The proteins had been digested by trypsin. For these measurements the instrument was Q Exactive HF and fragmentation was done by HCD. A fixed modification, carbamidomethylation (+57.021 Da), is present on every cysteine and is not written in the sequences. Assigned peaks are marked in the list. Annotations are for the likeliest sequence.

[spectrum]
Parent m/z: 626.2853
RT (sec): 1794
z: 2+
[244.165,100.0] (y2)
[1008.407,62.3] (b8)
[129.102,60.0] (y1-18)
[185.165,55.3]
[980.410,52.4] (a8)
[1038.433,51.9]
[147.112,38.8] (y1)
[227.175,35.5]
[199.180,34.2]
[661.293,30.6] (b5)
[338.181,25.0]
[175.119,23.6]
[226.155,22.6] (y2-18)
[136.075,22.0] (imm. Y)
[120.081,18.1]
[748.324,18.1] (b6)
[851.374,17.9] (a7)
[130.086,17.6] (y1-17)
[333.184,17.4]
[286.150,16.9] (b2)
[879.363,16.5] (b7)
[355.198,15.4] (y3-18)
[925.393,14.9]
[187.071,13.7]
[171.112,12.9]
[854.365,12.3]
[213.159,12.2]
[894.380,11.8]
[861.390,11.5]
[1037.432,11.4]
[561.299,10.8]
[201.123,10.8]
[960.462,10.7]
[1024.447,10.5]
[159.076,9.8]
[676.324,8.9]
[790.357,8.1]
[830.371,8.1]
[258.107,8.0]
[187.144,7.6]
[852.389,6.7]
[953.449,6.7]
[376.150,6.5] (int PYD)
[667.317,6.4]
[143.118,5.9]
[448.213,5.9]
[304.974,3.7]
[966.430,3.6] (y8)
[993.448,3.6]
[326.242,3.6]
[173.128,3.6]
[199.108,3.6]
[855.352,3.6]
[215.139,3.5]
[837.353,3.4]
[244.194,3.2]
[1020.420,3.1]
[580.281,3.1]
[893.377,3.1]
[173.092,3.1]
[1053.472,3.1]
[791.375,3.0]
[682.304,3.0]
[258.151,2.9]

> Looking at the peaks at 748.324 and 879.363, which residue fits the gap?
The residue mass of methionine (M) is 131.040, which matches the gap of 131.039.

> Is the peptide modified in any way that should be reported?
Yes. The peptide carries the following: acetylation on the N-terminus.

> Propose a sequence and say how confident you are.
(ac)-SRPYDSMEPK, 99%

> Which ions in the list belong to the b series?
b2, b5, b6, b7 and b8.

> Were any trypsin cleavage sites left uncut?
Zero missed sites.

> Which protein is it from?
Dynein regulatory complex subunit 3 (Drc3, Q9D5E4), residues 2 to 11.

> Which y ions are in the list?
y1, y2 and y8.